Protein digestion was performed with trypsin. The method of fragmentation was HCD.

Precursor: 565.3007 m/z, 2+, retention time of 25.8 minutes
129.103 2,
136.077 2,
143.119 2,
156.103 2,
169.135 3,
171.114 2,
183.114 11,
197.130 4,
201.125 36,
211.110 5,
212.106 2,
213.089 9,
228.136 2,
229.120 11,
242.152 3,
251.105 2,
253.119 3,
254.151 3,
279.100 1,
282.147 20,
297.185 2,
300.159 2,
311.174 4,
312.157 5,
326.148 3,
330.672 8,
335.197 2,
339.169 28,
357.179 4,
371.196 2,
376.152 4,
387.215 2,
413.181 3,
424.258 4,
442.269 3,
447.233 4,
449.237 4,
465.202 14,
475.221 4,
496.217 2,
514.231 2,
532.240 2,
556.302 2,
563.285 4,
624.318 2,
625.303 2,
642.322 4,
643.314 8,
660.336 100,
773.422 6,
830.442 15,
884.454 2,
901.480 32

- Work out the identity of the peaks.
  129.103 [y1-H2O], 143.119 [internal VA-CO], 171.114 [internal VA], 201.125 [a2], 211.110 [b2-H2O], 212.106 [internal PN], 228.136 [internal VAG], 229.120 [b2], 242.152 [internal AGL], 282.147 [y5²⁺], 300.159 [b3], 326.148 [internal PNN], 330.672 [y6²⁺], 335.197 [y3], 339.169 [b4-H2O], 357.179 [b4], 387.215 [y7²⁺], 413.181 [internal PNNS], 449.237 [y4], 514.231 [internal PNNST], 556.302 [prec-H2O²⁺], 563.285 [y5], 642.322 [y6-H2O], 643.314 [y6-NH3], 660.336 [y6], 773.422 [y7], 830.442 [y8], 884.454 [y9-NH3], 901.480 [y9]

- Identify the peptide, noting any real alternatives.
  Q[+0.9840]VAGLPNNSTK, 99%